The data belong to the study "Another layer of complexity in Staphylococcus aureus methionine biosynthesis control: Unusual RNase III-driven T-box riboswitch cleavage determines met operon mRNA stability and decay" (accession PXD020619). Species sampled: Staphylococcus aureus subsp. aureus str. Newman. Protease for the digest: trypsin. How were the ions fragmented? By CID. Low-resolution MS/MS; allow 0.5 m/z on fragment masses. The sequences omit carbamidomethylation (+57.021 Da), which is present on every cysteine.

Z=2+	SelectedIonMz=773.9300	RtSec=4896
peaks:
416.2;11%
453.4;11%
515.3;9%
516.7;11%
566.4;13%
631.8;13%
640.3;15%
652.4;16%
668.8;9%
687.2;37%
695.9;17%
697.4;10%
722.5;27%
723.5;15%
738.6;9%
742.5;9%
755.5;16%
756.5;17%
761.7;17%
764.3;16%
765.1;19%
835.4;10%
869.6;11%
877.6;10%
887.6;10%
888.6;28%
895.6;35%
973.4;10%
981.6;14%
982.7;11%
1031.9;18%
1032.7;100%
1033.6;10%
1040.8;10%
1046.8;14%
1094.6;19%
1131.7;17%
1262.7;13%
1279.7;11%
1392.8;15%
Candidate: GVQMVHESLINALK(+8) (prob. 99%)
Formula: C61[13C]6H115N17[15N]2O20S
Monoisotopic mass: 1545.8428 Da
Error: +1.7 ppm
Cleavages seen: 9 of 13
From protein: Protein GrpE (grpE, A6QHC4)
Measured neutral mass: 1545.845 Da
Residues the ladder does not order: G1-V2, E7-L9, N11-A12
Labelled peaks: b4 at 416.2, y4 at 453.4, b5 at 515.3, y5 at 566.4, b6 at 652.4, y12-H2O++ at 687.2, y12++ at 695.9, p-H2O++ at 765.1, y8-H2O at 877.6, y8 at 895.6, b9 at 981.6, y9 at 1032.7, y9 iso1 at 1033.6, b10 at 1094.6, y10 at 1131.7, y11 at 1262.7, b12 at 1279.7, b13 at 1392.8